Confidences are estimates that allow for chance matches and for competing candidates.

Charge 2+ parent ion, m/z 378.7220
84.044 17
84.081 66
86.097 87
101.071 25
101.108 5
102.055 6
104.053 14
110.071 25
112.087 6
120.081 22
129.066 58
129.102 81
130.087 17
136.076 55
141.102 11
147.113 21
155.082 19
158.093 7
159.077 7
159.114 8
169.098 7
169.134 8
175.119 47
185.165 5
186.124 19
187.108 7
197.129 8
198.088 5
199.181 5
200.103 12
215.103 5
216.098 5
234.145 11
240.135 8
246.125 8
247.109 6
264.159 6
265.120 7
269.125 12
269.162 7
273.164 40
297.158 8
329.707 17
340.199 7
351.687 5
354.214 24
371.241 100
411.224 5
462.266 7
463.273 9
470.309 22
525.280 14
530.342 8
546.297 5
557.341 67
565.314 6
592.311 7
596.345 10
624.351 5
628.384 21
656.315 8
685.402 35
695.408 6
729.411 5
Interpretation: AGASVPVR, 99%
Modifications: none | Molecular formula: C32H57N11O10 | Monoisotopic mass: 755.4290 Da | Mass error: +0.6 ppm | Explained intensity: 37% | Observed mass: 755.429 Da | Stretches of unproven order: P6-V7
Peak annotations:
175.119 → y1
371.241 → y3
470.309 → y4
557.341 → y5
628.384 → y6
685.402 → y7
129.066 → b2
200.103 → b3
158.093 → y1-NH3
354.214 → y3-NH3
269.125 → b4-H2O
101.071 → a2
198.088 → internal GAS-H2O
216.098 → internal GAS
112.087 → R-NH3 immonium

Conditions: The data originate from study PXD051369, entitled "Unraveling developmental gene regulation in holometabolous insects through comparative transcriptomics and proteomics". The sample was obtained from Bombyx mori. Sample conditions: material: whole animal; time: egg, freshly laid (white); stage: egg. Protein cleavage by trypsin. Instrument: Orbitrap Exploris 480, HCD.